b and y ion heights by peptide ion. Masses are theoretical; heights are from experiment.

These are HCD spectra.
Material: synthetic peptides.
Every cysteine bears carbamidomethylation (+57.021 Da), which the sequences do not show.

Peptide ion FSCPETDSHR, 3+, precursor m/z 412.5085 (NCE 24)
156.59 10 y2^2+
175.12 70 y1
200.11 86 y3^2+
235.11 121 b2
257.62 26 y4^2+
308.15 43 y5^2+
312.18 39 y2
372.67 20 y6^2+
395.14 54 b3
399.21 170 y3
421.19 999 y7^2+
501.21 522 y8^2+
514.24 161 y4
544.72 177 y9^2+
615.28 308 y5
621.23 26 b5
744.33 142 y6
837.31 4 b7
841.38 491 y7

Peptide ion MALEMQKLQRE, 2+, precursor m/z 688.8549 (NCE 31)
148.06 182 y1
203.08 794 b2
304.16 338 y2
316.17 425 b3
432.22 319 y3
445.21 381 b4
466.75 192 y7^2+
473.25 53 b8^2+
531.27 307 y8^2+
545.30 517 y4
576.25 51 b5
587.82 999 y9^2+
615.33 311 b10^2+
623.33 567 y10^2+
673.40 515 y5
704.31 69 b6
801.46 576 y6
832.41 42 b7
932.50 791 y7
945.49 59 b8
1061.54 632 y8
1174.62 230 y9
1245.66 121 y10

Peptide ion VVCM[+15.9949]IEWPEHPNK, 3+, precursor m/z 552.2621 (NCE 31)
147.11 121 y1
199.14 274 b2
248.14 22 y4^2+
261.16 101 y2
358.21 609 y3
359.17 77 b3
361.19 253 y6^2+
454.22 114 y7^2+
495.27 196 y4
506.21 105 b4
575.29 52 y9^2+
619.29 113 b5
624.31 125 y5
648.81 80 y10^2+
649.29 110 b10^2+
721.36 999 y6
728.82 343 y11^2+
748.34 74 b6
778.36 60 y12^2+
907.44 397 y7
1036.48 211 y8
1149.57 213 y9

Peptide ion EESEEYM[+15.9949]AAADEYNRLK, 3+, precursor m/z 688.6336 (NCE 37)
147.11 130 y1
259.09 386 b2
260.20 82 y2
346.12 408 b3
347.21 72 y5^2+
411.73 67 y6^2+
416.30 100 y3
469.24 104 y7^2+
504.76 139 y8^2+
530.34 259 y4
540.28 122 y9^2+
575.80 200 y10^2+
604.21 31 b5
649.31 135 y11^2+
693.40 504 y5
730.85 82 y12^2+
767.27 26 b6
795.37 31 y13^2+
822.45 711 y6
937.47 672 y7
1008.51 999 y8
1079.55 736 y9
1150.59 750 y10
1297.62 63 y11

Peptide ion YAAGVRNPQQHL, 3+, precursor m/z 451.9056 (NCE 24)
132.10 24 y1
235.11 222 b2
269.16 55 y2
306.14 16 b3
309.67 2 b6^2+
311.67 14 y5^2+
363.17 3 b4
397.22 8 y3
446.74 19 y7^2+
462.23 2 b5
496.28 21 y8^2+
524.79 179 y9^2+
525.28 90 y4
543.28 3 b10^2+
560.30 999 y10^2+
595.82 483 y11^2+
611.81 4 b11^2+
618.34 40 b6
622.33 12 y5
732.38 7 b7
736.37 5 y6

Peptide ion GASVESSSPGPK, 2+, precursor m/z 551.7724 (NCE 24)
147.11 132 y1
216.10 148 b3
315.17 142 b4
444.23 92 y9^2+
485.27 90 y5
487.74 106 y10^2+
572.30 222 y6
659.34 602 y7
788.38 999 y8
887.45 121 y9

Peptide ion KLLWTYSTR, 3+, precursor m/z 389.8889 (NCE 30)
175.12 314 y1
242.19 72 b2
263.63 21 y4^2+
271.18 13 b4^2+
276.17 148 y2
355.27 102 b3
363.20 999 y3
526.26 621 y4
541.35 91 b4
627.31 117 y5
642.40 91 b5
892.49 40 b7

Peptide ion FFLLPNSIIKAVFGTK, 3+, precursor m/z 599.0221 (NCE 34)
147.11 122 y1
248.16 35 y2
295.14 377 b2
305.18 34 y3
408.23 104 b3
452.25 70 y4
532.33 34 y10^2+
551.32 26 y5
589.35 94 y11^2+
622.36 90 y6
637.88 999 y12^2+
694.42 149 y13^2+
750.45 100 y7
750.96 69 y14^2+
824.50 34 y15^2+
863.53 149 y8
976.62 47 y9
1063.65 64 y10
1177.69 50 y11
1274.75 111 y12

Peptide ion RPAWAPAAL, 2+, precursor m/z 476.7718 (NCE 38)
132.10 414 y1
203.14 226 y2
254.16 23 b2
256.14 8 b4^2+
274.18 10 y3
291.66 52 b5^2+
325.20 40 b3
340.19 64 b6^2+
371.23 49 y4
375.71 6 b7^2+
442.27 6 y5
511.28 150 b4
582.31 999 b5
679.37 61 b6
750.40 534 b7
821.44 143 b8

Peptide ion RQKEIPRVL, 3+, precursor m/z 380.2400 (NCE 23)
132.10 24 y1
207.13 14 b3^2+
231.17 5 y2
242.67 249 y4^2+
271.66 327 b4^2+
285.17 74 b2
299.21 27 y5^2+
328.20 609 b5^2+
363.73 2 y6^2+
376.72 6 b6^2+
387.27 26 y3
413.26 141 b3
427.78 7 y7^2+
454.77 20 b7^2+
484.32 999 y4
491.81 1 y8^2+
504.31 18 b8^2+
542.30 182 b4
597.41 103 y5
655.39 33 b5
726.45 36 y6
854.55 2 y7

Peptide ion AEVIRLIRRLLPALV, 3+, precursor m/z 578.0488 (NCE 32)
118.09 469 y1
201.09 171 b2
231.17 328 y2
399.26 153 y4
476.31 84 b8^2+
554.36 67 b9^2+
610.90 90 b10^2+
667.44 70 b11^2+
717.00 72 y12^2+
751.49 999 b13^2+
766.53 122 y13^2+
808.03 591 b14^2+
831.05 70 y14^2+

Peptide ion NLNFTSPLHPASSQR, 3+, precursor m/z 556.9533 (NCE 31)
175.12 78 y1
228.13 363 b2
323.17 71 y6^2+
342.18 111 b3
391.70 150 y7^2+
477.24 64 y4
489.25 26 b4
496.77 362 y9^2+
540.28 248 y10^2+
548.28 79 y5
590.81 245 y11^2+
645.33 999 y6
664.34 260 y12^2+
721.36 462 y13^2+
774.38 64 b7
782.39 180 y7
895.47 52 y8
992.53 200 y9
1079.56 76 y10
1180.61 50 y11

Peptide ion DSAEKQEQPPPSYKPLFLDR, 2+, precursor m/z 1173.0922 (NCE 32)
175.12 148 y1
274.10 32 b3
290.15 17 y2
403.15 130 b4
403.23 35 y3
531.24 54 b5
550.30 34 y4
659.30 185 b6
666.87 24 y11^2+
715.40 45 y12^2+
760.44 224 y6
788.34 158 b7
888.53 51 y7
916.40 274 b8
972.02 69 y16^2+
1013.45 59 b9
1051.59 27 y8
1072.06 19 y18^2+
1110.51 21 b10
1115.58 49 y19^2+
1138.63 20 y9
1235.68 88 y10
1332.73 231 y11
1429.78 999 y12
1557.84 91 y13
1585.75 17 b14
1686.89 65 y14
1814.94 18 y15

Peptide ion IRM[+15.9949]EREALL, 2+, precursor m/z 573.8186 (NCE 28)
132.10 93 y1
245.19 111 y2
270.19 73 b2
351.69 71 b5^2+
416.21 153 b6^2+
451.73 69 b7^2+
508.27 237 b8^2+
517.28 999 y8^2+
546.27 114 b4
601.37 137 y5
730.41 63 y6
877.44 154 y7